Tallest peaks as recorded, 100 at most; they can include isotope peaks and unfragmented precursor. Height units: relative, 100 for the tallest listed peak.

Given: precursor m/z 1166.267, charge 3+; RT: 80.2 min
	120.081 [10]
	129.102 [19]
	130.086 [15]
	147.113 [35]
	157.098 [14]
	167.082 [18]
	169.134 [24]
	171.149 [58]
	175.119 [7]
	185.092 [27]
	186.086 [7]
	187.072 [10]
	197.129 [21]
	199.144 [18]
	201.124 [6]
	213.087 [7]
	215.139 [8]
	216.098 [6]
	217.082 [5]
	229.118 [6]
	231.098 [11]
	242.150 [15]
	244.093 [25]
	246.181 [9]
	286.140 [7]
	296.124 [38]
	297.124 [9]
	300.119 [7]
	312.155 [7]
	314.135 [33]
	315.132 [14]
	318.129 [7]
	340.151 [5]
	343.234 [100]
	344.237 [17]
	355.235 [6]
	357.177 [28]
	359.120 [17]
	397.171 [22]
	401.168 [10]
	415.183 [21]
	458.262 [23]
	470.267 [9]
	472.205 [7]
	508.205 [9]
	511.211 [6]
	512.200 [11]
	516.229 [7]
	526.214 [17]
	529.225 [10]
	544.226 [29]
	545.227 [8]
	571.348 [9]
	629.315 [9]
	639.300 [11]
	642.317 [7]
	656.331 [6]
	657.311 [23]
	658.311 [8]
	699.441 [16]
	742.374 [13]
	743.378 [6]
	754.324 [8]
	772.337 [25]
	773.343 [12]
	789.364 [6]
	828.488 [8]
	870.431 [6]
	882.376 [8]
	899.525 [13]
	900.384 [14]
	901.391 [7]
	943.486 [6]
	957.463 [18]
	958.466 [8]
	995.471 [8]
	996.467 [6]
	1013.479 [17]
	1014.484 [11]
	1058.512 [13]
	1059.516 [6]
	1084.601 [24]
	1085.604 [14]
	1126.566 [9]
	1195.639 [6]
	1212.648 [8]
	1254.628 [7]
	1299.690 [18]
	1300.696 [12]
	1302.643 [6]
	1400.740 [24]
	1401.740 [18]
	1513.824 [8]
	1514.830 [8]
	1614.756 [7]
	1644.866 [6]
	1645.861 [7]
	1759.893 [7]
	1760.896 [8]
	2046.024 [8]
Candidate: VVPSETELDQLLQGEVDMLTSQGQAEKIDPVK (confidence 0.99)
Modifications: none | Elemental formula: C150H250N38O55S | Bonds covered: 15 of 31 | Protein match: Peptide ABC transporter, peptide-binding protein OppA (oppA, Q73NT1) | Position in protein: 241-272 | Taxon: Treponema denticola | Observed mass: 3495.779 Da
Peak labels: y1-H2O+ = 129.102; y1-NH3+ = 130.086; y1+ = 147.113; a2+ = 171.149; b2+ = 199.144; y2+ = 246.181; GEV internal = 286.140; PSE-H2O internal = 296.124; SET-H2O internal = 300.119; DPV internal = 312.155; PSE internal = 314.135; QGE internal = 315.132; SET internal = 318.129; y3+ = 343.234; y3+ M+1 = 344.237; QLL internal = 355.235; LDQ internal = 357.177; GEVD internal = 401.168; PSET internal = 415.183; y4+ = 458.262; PSETE internal = 544.226; PSETE internal M+1 = 545.227; y5+ = 571.348; PSETEL internal = 657.311; PSETEL internal M+1 = 658.311; y6+ = 699.441; y7+ = 828.488; y8+ = 899.525; y10+ = 1084.601; y10+ M+1 = 1085.604; y11-NH3+ = 1195.639; y12+ = 1299.690; y12+ M+1 = 1300.696; y13+ = 1400.740; y13+ M+1 = 1401.740; y14+ = 1513.824; y14+ M+1 = 1514.830; y15+ = 1644.866; y15+ M+1 = 1645.861; y16+ = 1759.893; y16+ M+1 = 1760.896

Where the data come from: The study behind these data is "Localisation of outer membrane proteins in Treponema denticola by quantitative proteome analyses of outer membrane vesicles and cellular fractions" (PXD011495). The sample was sourced from Treponema denticola ATCC 35405. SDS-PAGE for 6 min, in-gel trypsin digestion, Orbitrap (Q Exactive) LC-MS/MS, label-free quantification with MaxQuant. Sample conditions: strain: ATCC 35405. Enzymatic digestion was performed using trypsin. Measured on Q Exactive (HCD).